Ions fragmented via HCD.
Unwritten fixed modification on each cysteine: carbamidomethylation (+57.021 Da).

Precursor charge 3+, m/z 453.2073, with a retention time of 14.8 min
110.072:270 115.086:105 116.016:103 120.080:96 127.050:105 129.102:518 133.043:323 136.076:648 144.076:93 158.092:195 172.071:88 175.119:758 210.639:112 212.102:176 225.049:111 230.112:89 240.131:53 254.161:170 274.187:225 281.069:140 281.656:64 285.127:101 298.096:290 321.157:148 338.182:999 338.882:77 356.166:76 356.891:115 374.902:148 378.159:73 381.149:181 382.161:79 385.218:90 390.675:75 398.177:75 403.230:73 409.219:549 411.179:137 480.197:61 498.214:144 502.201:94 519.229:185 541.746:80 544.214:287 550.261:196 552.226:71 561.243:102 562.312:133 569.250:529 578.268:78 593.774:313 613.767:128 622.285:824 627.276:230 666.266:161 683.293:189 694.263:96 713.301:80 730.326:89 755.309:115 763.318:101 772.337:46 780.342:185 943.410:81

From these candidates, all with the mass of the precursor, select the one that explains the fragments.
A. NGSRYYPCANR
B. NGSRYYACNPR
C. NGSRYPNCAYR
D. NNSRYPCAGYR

Candidate C: NGSRYPNCAYR.

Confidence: very strong, 99%
What each peak is: [(175.119, "y1"), (338.182, "y2"), (409.219, "y3"), (569.250, "y4"), (285.127, "y4++"), (683.293, "y5"), (780.342, "y6"), (390.675, "y6++"), (943.410, "y7"), (550.261, "y8++"), (593.774, "y9++"), (622.285, "y10++"), (172.071, "b2"), (578.268, "b5"), (158.092, "y1-NH3"), (321.157, "y2-NH3"), (552.226, "y4-NH3"), (666.266, "y5-NH3"), (763.318, "y6-NH3"), (382.161, "y6-NH3++"), (541.746, "y8-NH3++"), (613.767, "y10-NH3++"), (398.177, "b4-NH3"), (561.243, "b5-NH3"), (772.337, "b7-NH3"), (502.201, "b9-NH3++"), (144.076, "a2"), (212.102, "PN internal"), (133.043, "immonium C(cam)"), (136.076, "immonium Y")]